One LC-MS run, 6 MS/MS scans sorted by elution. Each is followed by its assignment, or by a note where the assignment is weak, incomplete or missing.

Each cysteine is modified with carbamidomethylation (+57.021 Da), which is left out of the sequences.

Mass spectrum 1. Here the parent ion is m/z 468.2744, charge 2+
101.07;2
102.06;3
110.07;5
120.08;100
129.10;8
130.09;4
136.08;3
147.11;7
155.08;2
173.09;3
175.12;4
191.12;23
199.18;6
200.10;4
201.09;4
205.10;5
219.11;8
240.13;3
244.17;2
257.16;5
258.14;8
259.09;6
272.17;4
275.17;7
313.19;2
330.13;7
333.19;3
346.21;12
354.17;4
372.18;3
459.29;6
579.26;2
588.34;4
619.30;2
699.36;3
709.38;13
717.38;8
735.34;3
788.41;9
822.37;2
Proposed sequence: LLSNVHPR (0.70)
Peaks accounted for: 110.07: H immonium | 175.12: y1 | 199.18: a2 | 272.17: y2 | 709.38: y6
Likely co-fragmented peptide: FAEEIAQK, 2+, precursor 468.25. Ions: 147.11: y1 | 219.11: b2 | 275.17: y2 | 346.21: y3 | 459.29: y4 | 588.34: y5 | 717.38: y6 | 788.41: y7

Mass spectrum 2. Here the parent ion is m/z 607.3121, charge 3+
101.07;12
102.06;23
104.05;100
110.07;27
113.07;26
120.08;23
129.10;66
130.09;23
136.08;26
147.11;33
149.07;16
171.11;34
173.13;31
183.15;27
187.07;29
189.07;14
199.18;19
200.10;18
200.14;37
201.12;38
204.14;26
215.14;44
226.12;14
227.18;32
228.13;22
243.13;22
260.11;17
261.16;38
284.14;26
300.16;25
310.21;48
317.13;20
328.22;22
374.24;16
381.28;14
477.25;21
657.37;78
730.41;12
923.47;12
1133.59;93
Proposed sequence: IGMQAGEPIEHPWINK (0.90)
Mods: none | Explained intensity: 50%
Peaks accounted for: 102.06: E immonium | 104.05: M immonium | 110.07: H immonium | 129.10: y1-H2O | 130.09: y1-NH3 | 147.11: y1 | 171.11: b2 | 261.16: y2 | 284.14: b3-H2O | 317.13: GMQ internal | 374.24: y3 | 477.25: PIEH internal | 657.37: y5 | 923.47: y7 | 1133.59: y9

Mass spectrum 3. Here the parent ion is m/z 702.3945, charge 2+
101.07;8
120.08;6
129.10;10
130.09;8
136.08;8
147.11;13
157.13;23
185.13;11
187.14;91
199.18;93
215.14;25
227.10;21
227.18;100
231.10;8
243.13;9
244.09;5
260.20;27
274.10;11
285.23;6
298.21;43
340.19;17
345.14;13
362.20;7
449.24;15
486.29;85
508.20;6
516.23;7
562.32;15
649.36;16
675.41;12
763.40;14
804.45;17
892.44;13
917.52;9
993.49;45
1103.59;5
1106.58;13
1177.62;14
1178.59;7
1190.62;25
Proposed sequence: LLAITENYPELK (0.99)
Mods: none | Explained intensity: 70%
Peaks accounted for: 129.10: y1-H2O | 130.09: y1-NH3 | 136.08: Y immonium | 147.11: y1 | 157.13: LA-CO internal | 185.13: LA internal | 199.18: a2 | 227.10: PE internal | 227.18: b2 | 231.10: TE internal | 243.13: EL internal | 244.09: EN internal | 260.20: y2 | 298.21: b3 | 340.19: PEL internal | 345.14: TEN internal | 486.29: y4 | 508.20: TENY internal | 649.36: y5 | 763.40: y6 | 892.44: y7 | 993.49: y8 | 1106.58: y9 | 1177.62: y10
Likely co-fragmented peptide: TLSGEIEILSGSAK, 2+, precursor 702.88. Ions: 215.14: b2 | 362.20: y4 | 449.24: y5 | 562.32: y6 | 675.41: y7 | 804.45: y8 | 1103.59: y11

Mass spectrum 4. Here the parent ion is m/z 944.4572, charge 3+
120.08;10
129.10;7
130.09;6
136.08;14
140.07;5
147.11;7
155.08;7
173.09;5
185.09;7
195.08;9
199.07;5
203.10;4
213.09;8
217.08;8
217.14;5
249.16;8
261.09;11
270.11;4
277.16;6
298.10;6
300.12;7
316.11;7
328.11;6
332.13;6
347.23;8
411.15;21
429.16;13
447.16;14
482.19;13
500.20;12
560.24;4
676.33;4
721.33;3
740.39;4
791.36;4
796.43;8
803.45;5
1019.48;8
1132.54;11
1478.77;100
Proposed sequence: ETDTAYIMEADLPGYTEKDVEISLK (0.60)
Peaks accounted for: 129.10: y1-H2O | 130.09: y1-NH3 | 136.08: Y immonium | 147.11: y1 | 155.08: PG internal | 173.09: TA internal | 199.07: TD-H2O internal | 203.10: a2 | 213.09: b2-H2O | 217.08: TD internal | 249.16: YI-CO internal | 261.09: ME internal | 277.16: YI internal | 298.10: EAD-H2O internal | 316.11: EAD internal | 328.11: b3-H2O | 332.13: MEA internal | 347.23: y3 | 429.16: b4-H2O | 447.16: MEAD internal | 500.20: b5-H2O | 676.33: PGYTEK internal | 796.43: y14^2+ | 803.45: y7 | 1478.77: y13

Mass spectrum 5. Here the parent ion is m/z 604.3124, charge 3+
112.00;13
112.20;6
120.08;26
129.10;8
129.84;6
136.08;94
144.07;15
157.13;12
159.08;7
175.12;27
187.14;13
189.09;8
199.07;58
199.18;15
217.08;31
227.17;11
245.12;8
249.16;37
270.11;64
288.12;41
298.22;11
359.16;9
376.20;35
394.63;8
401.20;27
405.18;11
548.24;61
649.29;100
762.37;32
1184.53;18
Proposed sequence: DTALILSAYTITGDNSR (0.99)
Mods: none | Explained intensity: 77%
Peaks accounted for: 136.08: Y immonium | 159.08: SA internal | 175.12: y1 | 189.09: a2 | 199.07: b2-H2O | 199.18: LI-CO internal | 217.08: b2 | 227.17: LI internal | 245.12: y2-NH3 | 270.11: b3-H2O | 288.12: b3 | 359.16: y3-NH3 | 376.20: y3 | 401.20: b4 | 548.24: y5 | 649.29: y6 | 762.37: y7

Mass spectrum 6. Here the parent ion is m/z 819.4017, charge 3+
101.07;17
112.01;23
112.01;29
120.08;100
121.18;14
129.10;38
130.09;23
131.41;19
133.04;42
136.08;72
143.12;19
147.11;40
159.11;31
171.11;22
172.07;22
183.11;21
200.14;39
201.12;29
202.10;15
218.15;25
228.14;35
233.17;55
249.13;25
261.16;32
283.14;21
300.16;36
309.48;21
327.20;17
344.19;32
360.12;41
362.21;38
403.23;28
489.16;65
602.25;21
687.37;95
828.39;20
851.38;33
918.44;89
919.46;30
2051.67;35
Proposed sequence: LFTFLPM[Oxidation]DEIESVCAGNINAAK (0.90)
Mods: oxidation on M7 | Explained intensity: 61%
Peaks accounted for: 120.08: F immonium | 129.10: y1-H2O | 130.09: y1-NH3 | 133.04: C(cam) immonium | 147.11: y1 | 200.14: y2-H2O | 201.12: y2-NH3 | 218.15: y2 | 228.14: NI internal | 233.17: a2 | 261.16: b2 | 344.19: y7^2+ | 360.12: PM[Oxidation]D internal | 362.21: b3 | 403.23: y4 | 489.16: PM[Oxidation]DE internal | 602.25: PM[Oxidation]DEI internal | 687.37: y7 | 918.44: y9

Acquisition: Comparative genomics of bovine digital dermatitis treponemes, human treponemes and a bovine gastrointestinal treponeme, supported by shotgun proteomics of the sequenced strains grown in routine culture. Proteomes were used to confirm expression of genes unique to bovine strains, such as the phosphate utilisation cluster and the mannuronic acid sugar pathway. Conditions of this sample: organism: Treponema pedis; material: cell pellet. enzyme=trypsin. Instrument | Q Exactive.